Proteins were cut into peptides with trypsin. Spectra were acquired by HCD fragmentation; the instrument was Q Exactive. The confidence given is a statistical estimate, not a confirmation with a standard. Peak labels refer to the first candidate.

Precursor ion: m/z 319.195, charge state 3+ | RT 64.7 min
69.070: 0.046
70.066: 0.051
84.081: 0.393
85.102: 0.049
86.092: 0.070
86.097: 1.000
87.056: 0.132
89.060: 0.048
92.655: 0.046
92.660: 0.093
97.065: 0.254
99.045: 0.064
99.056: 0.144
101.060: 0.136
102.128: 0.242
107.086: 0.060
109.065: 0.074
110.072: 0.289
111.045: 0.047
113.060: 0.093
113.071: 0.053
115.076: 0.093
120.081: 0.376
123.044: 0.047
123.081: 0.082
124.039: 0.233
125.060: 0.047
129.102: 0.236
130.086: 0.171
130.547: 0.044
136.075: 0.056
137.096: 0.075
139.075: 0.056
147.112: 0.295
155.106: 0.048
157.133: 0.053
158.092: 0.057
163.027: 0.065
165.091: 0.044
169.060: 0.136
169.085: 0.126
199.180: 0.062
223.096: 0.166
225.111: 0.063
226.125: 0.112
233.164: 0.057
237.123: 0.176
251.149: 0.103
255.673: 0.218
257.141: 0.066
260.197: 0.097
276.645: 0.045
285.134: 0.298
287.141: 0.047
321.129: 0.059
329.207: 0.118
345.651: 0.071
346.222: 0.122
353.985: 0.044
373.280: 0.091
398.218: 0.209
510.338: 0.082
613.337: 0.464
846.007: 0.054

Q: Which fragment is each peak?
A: 147.112 y1 +K; 260.197 y2 +L; 373.280 y3 +L; 510.338 y4 +H; 255.673 y4^2+; 329.207 y5^2+ +F; 129.102 y1-H2O; 130.086 y1-NH3; 169.060 b2-NH3; 87.056 a1; 158.092 a2; 398.218 internal IFH; 84.081 imm(K-NH3); 86.097 imm(L/I); 110.072 imm(H); 120.081 imm(F)

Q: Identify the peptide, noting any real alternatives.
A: {"NAIFHLLK": 0.99}

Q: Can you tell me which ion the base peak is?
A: m/z 86.097 is imm(L/I): the immonium ion of leucine or isoleucine.

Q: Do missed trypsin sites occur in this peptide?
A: Count: 0.

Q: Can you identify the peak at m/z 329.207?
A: The m/z 329.207 peak is y5^2+, meaning the last 5 residues (FHLLK), charge 2+.

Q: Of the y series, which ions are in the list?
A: y1, y2, y3, y4 and y5.